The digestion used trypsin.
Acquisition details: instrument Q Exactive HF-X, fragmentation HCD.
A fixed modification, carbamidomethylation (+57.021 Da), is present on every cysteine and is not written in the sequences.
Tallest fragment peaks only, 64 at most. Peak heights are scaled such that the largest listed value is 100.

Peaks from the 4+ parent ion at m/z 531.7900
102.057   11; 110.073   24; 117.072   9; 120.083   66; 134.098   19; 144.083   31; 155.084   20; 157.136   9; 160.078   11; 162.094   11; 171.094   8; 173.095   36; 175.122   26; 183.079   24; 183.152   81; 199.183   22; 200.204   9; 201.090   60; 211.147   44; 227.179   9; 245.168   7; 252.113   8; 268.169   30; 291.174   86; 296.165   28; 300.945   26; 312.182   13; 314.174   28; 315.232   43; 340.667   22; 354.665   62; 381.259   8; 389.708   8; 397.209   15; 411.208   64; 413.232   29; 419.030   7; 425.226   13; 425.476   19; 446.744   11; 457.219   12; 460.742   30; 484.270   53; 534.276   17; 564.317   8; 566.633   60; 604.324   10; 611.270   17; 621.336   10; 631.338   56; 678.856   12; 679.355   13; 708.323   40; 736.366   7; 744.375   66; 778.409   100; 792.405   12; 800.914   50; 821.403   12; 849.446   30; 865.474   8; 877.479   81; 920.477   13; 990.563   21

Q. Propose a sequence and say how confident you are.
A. EAILPLMDNHLVFFATHR
Assignment confidence: almost certain

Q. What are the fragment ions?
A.
778.409,y6
877.479,y7
183.152,int LP-CO
120.083,imm. F
744.375,y12(2+)
566.633,y14(3+)
201.090,b2
631.338,y5
484.270,y4
800.914,y13(2+)
211.147,int LP
708.323,int PLMDNH
173.095,a2
849.446,y14(2+)
413.232,y3
314.174,b3
296.165,b3-H2O
175.122,y1
110.073,imm. H
183.079,b2-H2O
199.183,int IL-CO
990.563,y8
534.276,y13(3+)
679.355,y11(2+) 13C
312.182,y2
678.856,y11(2+)
792.405,y13-NH3(2+)
457.219,int PLMD
162.094,y4(3+)
102.057,a1
621.336,y10(2+)
604.324,y15(3+)
227.179,int IL
389.708,y6(2+)
564.317,y9(2+)
252.113,int NH

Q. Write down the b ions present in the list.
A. b2 and b3.

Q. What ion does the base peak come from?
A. m/z 778.409 is assigned as y6, that is, the last 6 residues (FFATHR), charge 1+.